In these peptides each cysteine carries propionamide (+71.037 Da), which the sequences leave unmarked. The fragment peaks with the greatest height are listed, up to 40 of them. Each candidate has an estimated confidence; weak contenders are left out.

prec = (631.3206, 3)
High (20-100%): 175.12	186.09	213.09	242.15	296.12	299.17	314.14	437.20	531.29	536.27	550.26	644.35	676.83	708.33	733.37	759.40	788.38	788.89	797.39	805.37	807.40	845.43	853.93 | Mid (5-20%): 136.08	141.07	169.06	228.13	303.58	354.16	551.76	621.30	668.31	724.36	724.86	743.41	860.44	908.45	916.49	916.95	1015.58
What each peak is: b2 186.09; y12++ 733.37; y14++ 853.93; y13++ 797.39; y1 175.12; y11++ 676.83; y13-NH3++ 788.89; y13-H2O++ 788.38; b3 299.17; y4 531.29; y6 759.40; int LQ 242.15; y14-NH3++ 845.43; b7 805.37; y12-NH3++ 724.86; y12-H2O++ 724.36; int NL 228.13; y11-NH3++ 668.31; b2-NH3 169.06; y7 860.44
Shortlist:
  ANLQIDQLNTDLNLER with a sodium ion in place of a proton (+21.982 Da) (unlocalised) | very likely

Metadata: Material from Bos taurus was analysed. Conditions of this sample: strain: German Holstein; material: kidney cortex and medulla; medium: total mixed ration, 15% crude protein. The proteins underwent trypsin digestion. Data were collected on Q Exactive HF.